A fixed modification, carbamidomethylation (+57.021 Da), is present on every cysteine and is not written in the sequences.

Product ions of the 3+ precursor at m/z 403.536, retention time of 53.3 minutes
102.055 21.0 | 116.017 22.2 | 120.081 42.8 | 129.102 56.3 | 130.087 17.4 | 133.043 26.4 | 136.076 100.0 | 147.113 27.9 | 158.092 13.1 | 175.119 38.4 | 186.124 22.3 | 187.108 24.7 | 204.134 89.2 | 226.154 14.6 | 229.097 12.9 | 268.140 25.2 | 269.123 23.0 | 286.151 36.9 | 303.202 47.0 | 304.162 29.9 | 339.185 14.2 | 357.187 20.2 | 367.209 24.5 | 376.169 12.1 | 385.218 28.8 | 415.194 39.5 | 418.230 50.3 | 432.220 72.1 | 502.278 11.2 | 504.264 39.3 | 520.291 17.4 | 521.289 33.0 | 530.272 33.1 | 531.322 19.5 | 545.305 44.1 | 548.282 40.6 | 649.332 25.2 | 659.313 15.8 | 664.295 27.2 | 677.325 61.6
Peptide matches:
  KPMFCLQER, probability 0.99
Modifications: only the fixed ones
Monoisotopic mass: 1207.5842 Da
Intensity explained: 36%
Backbone bonds with an ion: 6 of 8
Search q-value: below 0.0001
Neutral mass: 1207.586 Da
Marked peaks: 102.055: imm. E | 120.081: imm. F | 133.043: imm. C(cam) | 158.092: y1-NH3 | 175.119: y1 | 226.154: b2 | 286.151: y2-H2O | 304.162: y2 | 339.185: b3-H2O | 376.169: int. PMF | 415.194: y3-NH3 | 432.220: y3 | 504.264: b4 | 545.305: y4 | 664.295: b5
Probably mixed in: ERVYELDVGK, 3+, precursor 403.22. Ions: 147.113: y1 | 204.134: y2 | 303.202: y3 | 385.218: b3 | 418.230: y4 | 548.282: b4 | 677.325: b5

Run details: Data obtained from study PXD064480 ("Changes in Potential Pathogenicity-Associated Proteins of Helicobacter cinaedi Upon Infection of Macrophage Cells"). The biological material was derived from Helicobacter cinaedi CCUG 18818 = ATCC BAA-847. Conditions of this sample: strain: ATCC BAA-847. Peptides were generated by digestion with trypsin. The experiment used Q Exactive HF as its mass spectrometer.